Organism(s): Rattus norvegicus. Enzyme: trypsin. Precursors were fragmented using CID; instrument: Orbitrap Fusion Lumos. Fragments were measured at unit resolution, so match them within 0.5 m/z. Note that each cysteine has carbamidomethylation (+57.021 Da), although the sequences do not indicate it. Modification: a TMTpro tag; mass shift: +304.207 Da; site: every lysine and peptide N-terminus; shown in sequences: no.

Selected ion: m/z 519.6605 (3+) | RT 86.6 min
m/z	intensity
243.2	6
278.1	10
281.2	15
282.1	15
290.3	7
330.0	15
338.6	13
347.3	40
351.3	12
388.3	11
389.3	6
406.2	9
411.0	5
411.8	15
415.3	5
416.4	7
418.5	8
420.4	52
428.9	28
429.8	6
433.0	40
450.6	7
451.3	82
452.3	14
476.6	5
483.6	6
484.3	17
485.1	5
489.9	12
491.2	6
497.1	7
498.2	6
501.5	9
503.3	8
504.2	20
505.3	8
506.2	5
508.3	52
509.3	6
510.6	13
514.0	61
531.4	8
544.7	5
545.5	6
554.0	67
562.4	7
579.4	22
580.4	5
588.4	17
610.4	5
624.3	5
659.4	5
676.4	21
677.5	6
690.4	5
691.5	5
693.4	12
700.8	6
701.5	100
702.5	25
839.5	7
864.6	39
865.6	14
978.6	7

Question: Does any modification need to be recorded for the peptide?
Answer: Nope.

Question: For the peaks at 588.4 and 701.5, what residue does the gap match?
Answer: Gap 113.1: leucine or isoleucine (L/I), residue mass 113.1.

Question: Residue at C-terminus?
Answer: K, that is, lysine.

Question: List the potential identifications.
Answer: LIGLYNQK 99%

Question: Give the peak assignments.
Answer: 451.3: y1+ | 579.4: y2+ | 290.3: y2++ | 693.4: y3+ | 347.3: y3++ | 428.9: y4++ | 531.4: b2+ | 588.4: b3+ | 701.5: b4+ | 351.3: b4++ | 864.6: b5+ | 433.0: b5++ | 978.6: b6+ | 489.9: b6++ | 554.0: b7++ | 562.4: y2-NH3+ | 676.4: y3-NH3+ | 839.5: y4-NH3+ | 452.3: y1+ 13C | 580.4: y2+ 13C | 677.5: y3-NH3+ 13C | 702.5: b4+ 13C | 865.6: b5+ 13C

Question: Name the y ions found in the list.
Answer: y1, y2, y3 and y4.

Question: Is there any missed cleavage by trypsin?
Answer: Zero missed sites.

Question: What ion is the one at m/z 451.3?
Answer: That peak, m/z 451.3, is y1+: the last residue (K), charge 1+.